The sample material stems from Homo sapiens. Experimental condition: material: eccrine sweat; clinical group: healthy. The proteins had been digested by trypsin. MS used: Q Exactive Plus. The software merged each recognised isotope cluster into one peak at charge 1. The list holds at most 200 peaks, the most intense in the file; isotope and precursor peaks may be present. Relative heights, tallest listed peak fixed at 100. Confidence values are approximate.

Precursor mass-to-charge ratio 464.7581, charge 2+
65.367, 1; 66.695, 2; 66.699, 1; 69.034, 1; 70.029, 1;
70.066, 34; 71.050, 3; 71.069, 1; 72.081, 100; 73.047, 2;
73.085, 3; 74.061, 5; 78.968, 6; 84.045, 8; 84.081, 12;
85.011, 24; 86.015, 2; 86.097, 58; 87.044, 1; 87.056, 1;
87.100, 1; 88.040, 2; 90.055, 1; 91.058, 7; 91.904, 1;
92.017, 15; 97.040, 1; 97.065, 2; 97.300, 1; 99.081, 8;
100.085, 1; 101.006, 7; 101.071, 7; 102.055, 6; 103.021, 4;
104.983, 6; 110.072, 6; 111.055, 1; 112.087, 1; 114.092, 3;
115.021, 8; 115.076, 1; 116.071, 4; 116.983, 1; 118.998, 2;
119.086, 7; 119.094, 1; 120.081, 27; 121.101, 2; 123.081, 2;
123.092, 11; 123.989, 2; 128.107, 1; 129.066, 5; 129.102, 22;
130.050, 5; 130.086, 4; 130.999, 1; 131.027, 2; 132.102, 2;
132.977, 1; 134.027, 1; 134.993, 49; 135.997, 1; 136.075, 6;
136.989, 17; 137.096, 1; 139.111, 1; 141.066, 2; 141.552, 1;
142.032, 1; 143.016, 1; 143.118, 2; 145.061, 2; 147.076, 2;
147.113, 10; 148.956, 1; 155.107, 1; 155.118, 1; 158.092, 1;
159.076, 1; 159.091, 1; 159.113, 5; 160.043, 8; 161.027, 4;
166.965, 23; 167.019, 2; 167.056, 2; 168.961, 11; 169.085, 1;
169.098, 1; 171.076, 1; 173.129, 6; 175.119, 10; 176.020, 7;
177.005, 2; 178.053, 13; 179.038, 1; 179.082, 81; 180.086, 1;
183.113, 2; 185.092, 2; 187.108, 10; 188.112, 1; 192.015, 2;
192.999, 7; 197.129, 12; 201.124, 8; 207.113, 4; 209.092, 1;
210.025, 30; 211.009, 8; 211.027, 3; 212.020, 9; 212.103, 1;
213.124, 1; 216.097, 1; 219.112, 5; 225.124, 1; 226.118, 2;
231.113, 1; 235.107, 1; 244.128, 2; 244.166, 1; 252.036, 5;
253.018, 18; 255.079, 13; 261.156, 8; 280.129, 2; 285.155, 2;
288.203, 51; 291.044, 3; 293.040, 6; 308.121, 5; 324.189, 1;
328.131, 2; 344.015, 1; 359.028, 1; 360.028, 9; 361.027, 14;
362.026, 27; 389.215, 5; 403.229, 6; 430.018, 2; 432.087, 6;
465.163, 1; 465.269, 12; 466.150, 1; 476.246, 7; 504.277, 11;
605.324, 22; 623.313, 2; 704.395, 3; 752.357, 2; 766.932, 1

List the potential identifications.
[Gln->pyro-Glu]-QIVTTDLR (0.99)

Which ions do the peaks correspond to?
72.081 imm(V), 73.085 imm(V) 13C, 74.061 imm(T), 84.045 a1, 86.097 imm(L/I), 87.100 imm(L/I) 13C, 88.040 imm(D), 101.071 imm(Q), 112.087 imm(R-NH3), 158.092 y1-NH3, 175.119 y1, 197.129 a2, 207.113 b2-H2O, 225.124 b2, 244.128 y4-NH3++, 288.203 y2, 324.189 b3, 403.229 y3, 504.277 y4, 605.324 y5, 704.395 y6

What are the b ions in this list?
b2 and b3.

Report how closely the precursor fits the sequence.
The mass error is -1.0 ppm, as the calculated m/z is 464.7585.